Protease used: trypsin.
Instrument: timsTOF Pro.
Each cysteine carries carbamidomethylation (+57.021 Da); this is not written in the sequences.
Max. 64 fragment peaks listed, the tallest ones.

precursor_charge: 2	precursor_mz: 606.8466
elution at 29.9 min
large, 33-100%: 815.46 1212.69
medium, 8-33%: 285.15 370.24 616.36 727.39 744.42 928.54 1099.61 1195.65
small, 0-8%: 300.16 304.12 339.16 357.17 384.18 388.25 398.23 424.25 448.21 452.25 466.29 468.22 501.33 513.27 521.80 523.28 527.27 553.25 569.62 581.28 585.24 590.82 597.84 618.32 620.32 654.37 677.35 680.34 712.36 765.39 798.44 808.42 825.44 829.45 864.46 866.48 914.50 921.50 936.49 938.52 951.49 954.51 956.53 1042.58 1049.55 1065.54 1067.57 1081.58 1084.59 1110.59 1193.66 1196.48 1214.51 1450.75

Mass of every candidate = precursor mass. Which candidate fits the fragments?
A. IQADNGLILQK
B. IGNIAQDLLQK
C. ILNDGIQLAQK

B (IGNIAQDLLQK). Number of matched b and y ions: 6 for A, 13 for B and 3 for C.

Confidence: near certain
Matched peaks:
388.25 → y3
501.33 → y4
616.36 → y5
744.42 → y6
815.46 → y7
928.54 → y8
1042.58 → y9
521.80 → y9++
1099.61 → y10
285.15 → b3
398.23 → b4
712.36 → b7
825.44 → b8
938.52 → b9
370.24 → y3-H2O
727.39 → y6-NH3
798.44 → y7-NH3
1081.58 → y10-H2O
452.25 → b5-NH3
808.42 → b8-NH3
921.50 → b9-NH3
1049.55 → b10-NH3
597.84 → p-H2O++
1212.69 → p